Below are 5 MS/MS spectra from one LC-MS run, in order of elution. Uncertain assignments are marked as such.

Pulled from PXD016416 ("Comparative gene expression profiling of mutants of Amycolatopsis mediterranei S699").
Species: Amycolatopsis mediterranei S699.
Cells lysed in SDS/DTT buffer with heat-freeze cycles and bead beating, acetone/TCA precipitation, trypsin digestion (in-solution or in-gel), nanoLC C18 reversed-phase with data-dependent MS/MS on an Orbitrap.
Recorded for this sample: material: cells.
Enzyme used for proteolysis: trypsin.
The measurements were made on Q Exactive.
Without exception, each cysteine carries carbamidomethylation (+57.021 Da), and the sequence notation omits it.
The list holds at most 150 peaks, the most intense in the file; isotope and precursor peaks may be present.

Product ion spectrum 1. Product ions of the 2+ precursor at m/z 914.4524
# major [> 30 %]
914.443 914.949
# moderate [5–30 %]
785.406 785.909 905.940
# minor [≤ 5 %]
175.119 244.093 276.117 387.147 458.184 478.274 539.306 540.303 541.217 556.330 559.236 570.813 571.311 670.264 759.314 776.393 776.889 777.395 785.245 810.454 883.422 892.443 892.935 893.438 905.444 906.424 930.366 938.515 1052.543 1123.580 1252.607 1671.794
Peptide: [Acetyl]-TDQATEANGAATVPQRR, probability 0.99
Fragment matches:
| m/z | ion |
|---|---|
| 175.12 | y1 |
| 244.09 | internal DQ |
| 387.15 | b3 |
| 458.18 | b4 |
| 478.27 | y9++ |
| 539.31 | y4-NH3 |
| 556.33 | y4 |
| 559.24 | b5 |
| 570.81 | y11++ |
| 571.31 | y11++ isotope |
| 670.26 | b6-H2O |
| 759.31 | b7 |
| 776.39 | y15-H2O++ |
| 776.89 | y15-NH3++ |
| 777.40 | y15-NH3++ isotope |
| 785.41 | y15++ |
| 785.91 | y15++ isotope |
| 810.45 | y7-NH3 |
| 905.44 | p-H2O++ |
| 905.94 | p-NH3++ |
| 914.44 | p++ |
| 914.95 | p++ isotope |
| 938.52 | y9-NH3 |

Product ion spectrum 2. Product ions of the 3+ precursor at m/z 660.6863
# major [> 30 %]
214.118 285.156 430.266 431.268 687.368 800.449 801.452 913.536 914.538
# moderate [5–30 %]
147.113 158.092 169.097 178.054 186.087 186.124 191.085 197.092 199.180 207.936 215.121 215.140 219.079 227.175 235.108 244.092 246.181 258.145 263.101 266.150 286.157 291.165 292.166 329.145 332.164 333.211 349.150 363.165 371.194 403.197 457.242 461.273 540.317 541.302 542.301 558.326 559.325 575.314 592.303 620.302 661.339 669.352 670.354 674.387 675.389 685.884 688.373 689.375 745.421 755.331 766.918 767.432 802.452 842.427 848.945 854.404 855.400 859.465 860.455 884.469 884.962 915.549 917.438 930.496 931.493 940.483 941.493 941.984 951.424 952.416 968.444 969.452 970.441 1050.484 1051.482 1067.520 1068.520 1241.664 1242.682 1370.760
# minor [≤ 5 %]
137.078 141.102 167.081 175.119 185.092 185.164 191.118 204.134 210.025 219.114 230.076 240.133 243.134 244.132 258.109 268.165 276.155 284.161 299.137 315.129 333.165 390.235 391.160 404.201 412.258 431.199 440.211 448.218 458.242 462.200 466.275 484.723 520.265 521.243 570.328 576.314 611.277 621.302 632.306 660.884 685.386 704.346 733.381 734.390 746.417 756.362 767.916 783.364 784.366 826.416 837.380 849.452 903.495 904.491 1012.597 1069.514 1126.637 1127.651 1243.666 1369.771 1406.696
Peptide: VNAYYKDNVLLEQPSVK, probability 0.99
Fragment matches:
| m/z | ion |
|---|---|
| 147.11 | y1 |
| 158.09 | internal NA-CO |
| 167.08 | internal PS-H2O |
| 185.09 | internal PS |
| 186.09 | internal NA |
| 186.12 | a2 |
| 197.09 | b2-NH3 |
| 199.18 | internal LL-CO |
| 214.12 | b2 |
| 215.12 | b2 isotope |
| 215.14 | internal LE-CO |
| 227.18 | internal LL |
| 230.08 | internal DN |
| 235.11 | internal AY |
| 243.13 | internal LE |
| 246.18 | y2 |
| 258.11 | internal EQ |
| 266.15 | internal PSV-H2O |
| 284.16 | internal PSV |
| 285.16 | b3 |
| 286.16 | b3 isotope |
| 292.17 | internal YK |
| 329.15 | internal DNV |
| 333.21 | y3 |
| 349.15 | internal NAY |
| 371.19 | internal LEQ |
| 412.26 | y4-H2O |
| 430.27 | y4 |
| 431.27 | y4 isotope |
| 448.22 | b4 |
| 457.24 | internal KDNV |
| 458.24 | internal KDNV isotope |
| 484.72 | b8++ |
| 540.32 | y5-H2O |
| 541.30 | y5-NH3 |
| 542.30 | y5-NH3 isotope |
| 558.33 | y5 |
| 559.33 | y5 isotope |
| 611.28 | b5 |
| 669.35 | y6-H2O |
| 685.39 | y12++ |
| 687.37 | y6 |
| 688.37 | y6 isotope |
| 689.38 | y6 2nd isotope |
| 766.92 | y13++ |
| 800.45 | y7 |
| 801.45 | y7 isotope |
| 802.45 | y7 2nd isotope |
| 837.38 | b7-NH3 |
| 854.40 | b7 |
| 855.40 | b7 isotope |
| 913.54 | y8 |
| 914.54 | y8 isotope |
| 915.55 | y8 2nd isotope |
| 951.42 | b8-NH3 |
| 968.44 | b8 |
| 969.45 | b8 isotope |
| 1012.60 | y9 |
| 1050.48 | b9-NH3 |
| 1051.48 | b9-NH3 isotope |
| 1067.52 | b9 |
| 1126.64 | y10 |
| 1241.66 | y11 |
| 1369.77 | y12 |
Probably co-isolated: GADFANAVNAVSGK, charge 2, m/z 660.83; its peaks: y2 204.13, b3 244.09, y3 291.17, y4 390.24, b4 391.16, y5 461.27, b5 462.20, y6 575.31, y7 674.39, y8 745.42, y9 859.47, y10 930.50

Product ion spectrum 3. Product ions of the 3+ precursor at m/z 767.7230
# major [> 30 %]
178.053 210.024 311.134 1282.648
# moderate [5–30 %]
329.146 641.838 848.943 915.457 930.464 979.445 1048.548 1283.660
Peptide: EAQIYSEVVPHSASTEEILAK, probability 0.90
Fragment matches:
| m/z | ion |
|---|---|
| 311.13 | b3-H2O |
| 329.15 | b3 |
| 641.84 | y12++ |
| 848.94 | y16++ |
| 930.46 | y17++ |
| 1048.55 | y10 |
| 1282.65 | y12 |
| 1283.66 | y12 isotope |

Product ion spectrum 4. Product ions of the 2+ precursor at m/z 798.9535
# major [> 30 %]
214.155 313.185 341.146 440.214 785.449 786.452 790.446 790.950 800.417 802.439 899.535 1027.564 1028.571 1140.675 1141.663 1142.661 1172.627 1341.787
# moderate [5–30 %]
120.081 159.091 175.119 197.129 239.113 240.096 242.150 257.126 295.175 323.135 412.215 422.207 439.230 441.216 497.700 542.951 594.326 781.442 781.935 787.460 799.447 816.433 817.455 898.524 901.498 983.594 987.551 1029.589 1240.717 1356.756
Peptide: QQTVIEIPELVTAR, probability 0.90
Fragment matches:
| m/z | ion |
|---|---|
| 175.12 | y1 |
| 239.11 | b2-H2O |
| 240.10 | b2-NH3 |
| 257.13 | b2 |
| 341.15 | b3-NH3 |
| 439.23 | b4-H2O |
| 440.21 | b4-NH3 |
| 441.22 | b4-NH3 isotope |
| 785.45 | y7 |
| 790.45 | p-NH3++ |
| 790.95 | p-NH3++ isotope |
| 898.52 | y8 |
| 1027.56 | y9 |
| 1140.68 | y10 |

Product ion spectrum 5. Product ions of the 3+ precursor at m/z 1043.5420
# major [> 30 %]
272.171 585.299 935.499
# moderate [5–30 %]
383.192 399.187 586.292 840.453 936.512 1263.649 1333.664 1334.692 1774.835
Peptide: APRPWDVLPTEAPAVDPAELYGVVPTDPR, probability 0.60
Fragment matches:
| m/z | ion |
|---|---|
| 272.17 | y2 |
| 383.19 | internal PAVD |
| 399.19 | internal PTEA |
| 585.30 | y5 |
| 840.45 | y8 |
| 935.50 | b8 |
| 1263.65 | b24-H2O++ |
| 1333.66 | b12 |